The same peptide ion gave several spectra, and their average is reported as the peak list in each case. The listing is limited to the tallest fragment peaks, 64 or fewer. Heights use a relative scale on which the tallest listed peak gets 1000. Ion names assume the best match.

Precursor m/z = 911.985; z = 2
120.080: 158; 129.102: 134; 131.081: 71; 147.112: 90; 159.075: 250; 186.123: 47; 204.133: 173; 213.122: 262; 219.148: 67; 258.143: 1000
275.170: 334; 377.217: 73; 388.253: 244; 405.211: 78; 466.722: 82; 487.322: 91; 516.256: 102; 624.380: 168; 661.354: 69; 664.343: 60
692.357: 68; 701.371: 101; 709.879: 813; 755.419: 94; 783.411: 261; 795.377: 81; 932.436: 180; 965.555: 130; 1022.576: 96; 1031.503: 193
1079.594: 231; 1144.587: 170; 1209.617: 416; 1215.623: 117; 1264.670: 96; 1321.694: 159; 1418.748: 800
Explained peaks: y1 (147.112), y2 (204.133), y3 (275.170), y4 (388.253), y5 (487.322), y6 (624.380), y7 (755.419), y9 (965.555), y10 (1022.576), y11 (1079.594), y13 (1264.670), y14 (1321.694), y14(2+) (661.354), y15 (1418.748), y15(2+) (709.879), y16(2+) (783.411), b2 (159.075), b3 (258.143), b4 (405.211), y1-18 (129.102), y2-18 (186.123), y15-17(2+) (701.371), a2 (131.081), a4 (377.217), imm F (120.080)
Assignment: SAVFPGGQGGPLMHVIAGK (0.99)
Elemental formula: C82H131N23O22S | Calculated mass: 1821.9560 Da | Share of listed intensity explained: 76% | Bonds covered: 15 of 18 | Protein match: Serine hydroxymethyltransferase (glyA, P0A825) | Location: 254-272 | Order not fixed by the main ion series: S1-A2, G7-Q8, P11-L12

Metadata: Derived from Escherichia coli. MS2 fragmentation method: HCD.